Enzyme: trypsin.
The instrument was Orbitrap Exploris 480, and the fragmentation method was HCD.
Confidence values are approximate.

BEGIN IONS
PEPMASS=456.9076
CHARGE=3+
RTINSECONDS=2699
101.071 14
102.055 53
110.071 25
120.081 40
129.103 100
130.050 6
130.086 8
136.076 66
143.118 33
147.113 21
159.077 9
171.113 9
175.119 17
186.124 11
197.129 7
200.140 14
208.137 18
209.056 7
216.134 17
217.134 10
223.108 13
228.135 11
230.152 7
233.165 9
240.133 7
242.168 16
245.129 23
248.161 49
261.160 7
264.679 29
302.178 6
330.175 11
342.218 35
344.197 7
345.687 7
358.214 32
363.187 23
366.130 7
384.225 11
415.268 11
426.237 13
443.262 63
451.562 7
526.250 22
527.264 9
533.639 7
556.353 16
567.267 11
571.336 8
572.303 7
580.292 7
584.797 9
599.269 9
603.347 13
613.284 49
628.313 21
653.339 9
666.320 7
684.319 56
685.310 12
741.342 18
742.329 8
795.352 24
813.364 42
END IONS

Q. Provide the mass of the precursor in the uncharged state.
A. 1367.701 Da = 3 × (m/z − 1.00728).

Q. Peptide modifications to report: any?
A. None to report.

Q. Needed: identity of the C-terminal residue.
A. That is lysine (K).

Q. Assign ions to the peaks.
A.
147.113 y1
248.161 y2
363.187 y3
526.250 y4
613.284 y5
684.319 y6
813.364 y7
216.134 b2
330.175 b3
443.262 b4
129.103 y1-H2O
130.086 y1-NH3
230.152 y2-H2O
795.352 y7-H2O
426.237 b4-NH3
415.268 a4
159.077 int. AS
200.140 int. NI-CO
228.135 int. NI
366.130 int. SYD
102.055 immonium E
136.076 immonium Y

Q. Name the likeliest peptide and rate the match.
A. SKNILEASYDTK (confidence 99%)

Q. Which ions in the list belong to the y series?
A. y1, y2, y3, y4, y5, y6 and y7.

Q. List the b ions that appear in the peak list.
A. b2, b3 and b4.